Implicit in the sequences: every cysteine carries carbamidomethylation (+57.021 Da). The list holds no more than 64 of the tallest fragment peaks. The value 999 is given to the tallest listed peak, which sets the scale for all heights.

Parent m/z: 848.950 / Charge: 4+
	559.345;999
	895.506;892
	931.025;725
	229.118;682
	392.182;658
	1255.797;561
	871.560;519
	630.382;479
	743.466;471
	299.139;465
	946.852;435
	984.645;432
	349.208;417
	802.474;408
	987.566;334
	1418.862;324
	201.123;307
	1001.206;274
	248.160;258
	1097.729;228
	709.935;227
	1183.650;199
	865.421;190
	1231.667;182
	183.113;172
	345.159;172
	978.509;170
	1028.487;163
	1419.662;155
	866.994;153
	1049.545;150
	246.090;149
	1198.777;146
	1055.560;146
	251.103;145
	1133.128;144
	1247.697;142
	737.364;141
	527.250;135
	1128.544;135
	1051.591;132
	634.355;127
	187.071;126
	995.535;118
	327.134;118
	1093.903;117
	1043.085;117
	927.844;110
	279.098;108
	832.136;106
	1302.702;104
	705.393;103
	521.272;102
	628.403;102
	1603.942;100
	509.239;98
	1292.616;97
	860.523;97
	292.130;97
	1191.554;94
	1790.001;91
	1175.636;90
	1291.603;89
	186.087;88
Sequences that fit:
#1 IDYYGGMVKTYQLAGEGQYGTLLKLAPITTK (99%)
Chemical formula: C156H246N36O46S | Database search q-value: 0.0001 | Protein's organism: Drosophila melanogaster | Order not fixed by the main ion series: G6-V8, G17-Q18, P27-I28, T30-K31
Ion assignments:
559.345 y5
895.506 y17++
931.025 y18++
229.118 b2
392.182 b3
1255.797 y12
871.560 y8
630.382 y6
743.466 y7
299.139 int(YY-CO)
946.852 y27+++
984.645 y9
349.208 y3
802.474 y15++
987.566 y19++
1418.862 y13
201.123 a2
1001.206 y28+++
248.160 y2
1097.729 y10
709.935 y13++
1183.650 y22++
345.159 int(GGMV)
1419.662 b12
866.994 y16++
246.090 int(GGM)
1198.777 y11
1055.560 y29+++
251.103 int(DY-CO)
1133.128 y21++
1247.697 y23++
1128.544 b10
1051.591 y20++
187.071 int(GE)
327.134 int(YY)
1093.903 y30+++
1043.085 y20-NH3++
927.844 y26+++
279.098 int(DY)
832.136 y23+++
521.272 int(KTYQ)
628.403 y12++
1603.942 y15
1292.616 b11 isotope
292.130 int(YQ)
1790.001 y17
1291.603 b11
186.087 int(GQ)

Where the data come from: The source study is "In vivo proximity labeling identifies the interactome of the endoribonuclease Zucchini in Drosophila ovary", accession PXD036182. The sample material stems from Drosophila melanogaster. TurboID proximity labeling in Drosophila ovaries was used to map the proximal proteome of the piRNA biogenesis endoribonuclease Zucchini (Zuc). Biotinylated peptides from ovaries expressing Zuc-TurboID were compared with a control TurboID construct, here a nuclear export signal (NES) TurboID. Sample conditions: material: ovary; genotype: transgenic Zucchini-TurboID; treatment: bait: Zucchini-TurboID; extract: streptavidin-enriched biotinylated peptides. Proteins were cut into peptides with trypsin. Run on Orbitrap Eclipse, fragmented with HCD.